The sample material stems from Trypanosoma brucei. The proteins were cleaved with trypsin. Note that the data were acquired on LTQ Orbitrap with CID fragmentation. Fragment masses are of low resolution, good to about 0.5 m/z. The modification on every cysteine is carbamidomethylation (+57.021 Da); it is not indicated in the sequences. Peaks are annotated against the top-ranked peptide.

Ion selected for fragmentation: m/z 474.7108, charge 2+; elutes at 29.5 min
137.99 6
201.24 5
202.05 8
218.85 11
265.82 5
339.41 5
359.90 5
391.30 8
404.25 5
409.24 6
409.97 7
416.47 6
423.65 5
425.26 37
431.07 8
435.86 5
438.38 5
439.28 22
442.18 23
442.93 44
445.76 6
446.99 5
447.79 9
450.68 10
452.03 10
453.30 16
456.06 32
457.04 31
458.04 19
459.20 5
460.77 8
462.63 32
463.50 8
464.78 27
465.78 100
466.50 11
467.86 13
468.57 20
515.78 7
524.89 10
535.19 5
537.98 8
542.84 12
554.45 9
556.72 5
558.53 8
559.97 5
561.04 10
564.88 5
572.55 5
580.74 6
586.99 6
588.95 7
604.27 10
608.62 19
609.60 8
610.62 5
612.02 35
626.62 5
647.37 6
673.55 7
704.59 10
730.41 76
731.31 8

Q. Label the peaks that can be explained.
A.
- y6, 730.41
- y7^2 +M[+15.9949], 439.28
- b2 +AM[+15.9949], 218.85
- b4 +GD, 391.30
- prec-18^2, 465.78
- y6 iso1, 731.31

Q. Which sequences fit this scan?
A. AM[+15.9949]GDFTYK (confident)

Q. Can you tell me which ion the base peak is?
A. mz=465.78; ion=prec-18^2; description=the whole peptide after loss of water

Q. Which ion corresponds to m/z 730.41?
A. It is y6 at m/z 730.41: the last 6 residues (GDFTYK), charge 1+.